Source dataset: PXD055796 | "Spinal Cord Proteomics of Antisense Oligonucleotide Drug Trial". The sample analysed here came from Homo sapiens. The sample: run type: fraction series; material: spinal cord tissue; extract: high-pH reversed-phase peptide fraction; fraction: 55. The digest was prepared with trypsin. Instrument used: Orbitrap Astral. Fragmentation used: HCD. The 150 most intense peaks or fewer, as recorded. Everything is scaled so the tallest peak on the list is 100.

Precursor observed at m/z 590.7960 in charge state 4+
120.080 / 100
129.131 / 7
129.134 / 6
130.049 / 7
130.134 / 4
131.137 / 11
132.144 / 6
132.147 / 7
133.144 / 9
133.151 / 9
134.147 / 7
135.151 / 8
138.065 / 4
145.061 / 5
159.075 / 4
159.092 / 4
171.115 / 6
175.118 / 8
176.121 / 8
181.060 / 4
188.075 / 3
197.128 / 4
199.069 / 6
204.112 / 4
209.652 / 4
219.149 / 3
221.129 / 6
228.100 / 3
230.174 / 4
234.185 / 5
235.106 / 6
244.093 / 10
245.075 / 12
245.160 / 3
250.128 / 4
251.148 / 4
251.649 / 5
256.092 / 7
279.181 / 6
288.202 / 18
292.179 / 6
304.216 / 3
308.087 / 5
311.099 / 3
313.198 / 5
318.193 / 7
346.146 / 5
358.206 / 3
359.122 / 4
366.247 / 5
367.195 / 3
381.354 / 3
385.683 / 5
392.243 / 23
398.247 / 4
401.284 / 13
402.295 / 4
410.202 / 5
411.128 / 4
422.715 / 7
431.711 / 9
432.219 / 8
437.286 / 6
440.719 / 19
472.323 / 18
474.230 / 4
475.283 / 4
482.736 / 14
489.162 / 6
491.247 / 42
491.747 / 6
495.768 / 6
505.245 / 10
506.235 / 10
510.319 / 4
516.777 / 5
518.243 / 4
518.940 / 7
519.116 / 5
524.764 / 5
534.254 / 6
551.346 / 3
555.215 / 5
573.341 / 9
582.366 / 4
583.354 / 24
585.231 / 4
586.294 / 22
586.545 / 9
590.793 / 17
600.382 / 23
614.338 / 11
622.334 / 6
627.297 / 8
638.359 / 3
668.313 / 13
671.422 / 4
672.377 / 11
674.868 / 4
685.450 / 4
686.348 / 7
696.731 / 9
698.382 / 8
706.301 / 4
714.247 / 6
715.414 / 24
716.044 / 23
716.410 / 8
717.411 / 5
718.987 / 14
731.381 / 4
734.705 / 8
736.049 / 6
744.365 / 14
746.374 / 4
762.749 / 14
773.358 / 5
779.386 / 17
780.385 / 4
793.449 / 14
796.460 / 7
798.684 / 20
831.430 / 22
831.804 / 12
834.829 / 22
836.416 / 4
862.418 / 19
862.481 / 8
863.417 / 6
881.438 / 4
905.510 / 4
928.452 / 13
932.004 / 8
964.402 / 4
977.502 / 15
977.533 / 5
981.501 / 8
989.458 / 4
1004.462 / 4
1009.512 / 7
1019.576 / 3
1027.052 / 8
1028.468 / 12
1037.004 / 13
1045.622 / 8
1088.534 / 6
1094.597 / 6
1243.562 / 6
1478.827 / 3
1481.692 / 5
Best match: (tmtpro)-STNGDTFLGGEDFDQALLR - high, 99%
Modified residues: a TMTpro tag on the N-terminus
Error: -2.9 ppm
Explained intensity: 37%
Neutral mass: 2359.155 Da
Annotated peaks:
- 175.118: y1+
- 288.202: y2+
- 401.284: y3+
- 472.323: y4+
- 600.382: y5+
- 715.414: y6+
- 358.206: y6++
- 862.481: y7+
- 977.502: y8+
- 392.243: b1+
- 779.386: b5+
- 583.354: y5-NH3+
- 292.179: y5-NH3++
- 698.382: y6-NH3+
- 1088.534: y9-H2O+
- 475.283: b2-H2O+
- 862.418: b6-H2O+
- 1481.692: b12-NH3+
- 586.294: precursor-H2O++++
- 586.545: precursor-NH3++++
- 590.793: precursor++++
- 244.093: int GGE
- 120.080: immonium F
- 129.131: reporter ion
- 129.134: reporter ion
- 130.134: reporter ion
- 131.137: reporter ion
- 132.144: reporter ion
- 132.147: reporter ion
- 133.144: reporter ion
- 133.151: reporter ion
- 134.147: reporter ion
- 135.151: reporter ion
- 780.385: b5+ M+1
- 863.417: b6-H2O+ M+1